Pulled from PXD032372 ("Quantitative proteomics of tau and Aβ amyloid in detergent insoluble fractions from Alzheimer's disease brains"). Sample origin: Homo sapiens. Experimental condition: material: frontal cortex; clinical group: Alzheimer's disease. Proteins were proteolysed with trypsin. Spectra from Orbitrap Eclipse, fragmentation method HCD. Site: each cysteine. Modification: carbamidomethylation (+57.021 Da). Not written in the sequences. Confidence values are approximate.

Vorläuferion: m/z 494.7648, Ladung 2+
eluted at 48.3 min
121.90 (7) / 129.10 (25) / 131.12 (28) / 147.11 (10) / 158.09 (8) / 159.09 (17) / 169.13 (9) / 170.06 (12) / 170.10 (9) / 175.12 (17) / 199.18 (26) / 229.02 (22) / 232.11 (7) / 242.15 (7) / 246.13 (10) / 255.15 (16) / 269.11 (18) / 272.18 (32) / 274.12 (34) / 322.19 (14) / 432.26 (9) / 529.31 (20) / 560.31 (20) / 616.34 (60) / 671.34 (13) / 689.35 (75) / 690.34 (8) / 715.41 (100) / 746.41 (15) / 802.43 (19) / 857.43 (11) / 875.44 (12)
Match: LCVSPSGLR - almost certain
Monoisotopic mass: 987.5172 Da; Precursor error: -2.1 ppm; Share of listed intensity explained: 41%; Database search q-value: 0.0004; From protein: TBC1 domain family member 1 (TBC1D1, Q86TI0); Protein positions: 66-74; Species: Homo sapiens; Residues the ladder does not order: S6-L8
Assignments:
121.90 (7) (?) / 129.10 (25) (?) / 131.12 (28) (?) / 147.11 (10) (?) / 158.09 (8) (y1-NH3) / 159.09 (17) (?) / 169.13 (9) (?) / 170.06 (12) (?) / 170.10 (9) (?) / 175.12 (17) (y1) / 199.18 (26) (?) / 229.02 (22) (?) / 232.11 (7) (?) / 242.15 (7) (?) / 246.13 (10) (a2) / 255.15 (16) (?) / 269.11 (18) (?) / 272.18 (32) (?) / 274.12 (34) (b2) / 322.19 (14) (?) / 432.26 (9) (y4) / 529.31 (20) (y5) / 560.31 (20) (?) / 616.34 (60) (y6) / 671.34 (13) (?) / 689.35 (75) (?) / 690.34 (8) (?) / 715.41 (100) (y7) / 746.41 (15) (?) / 802.43 (19) (?) / 857.43 (11) (y8-H2O) / 875.44 (12) (y8)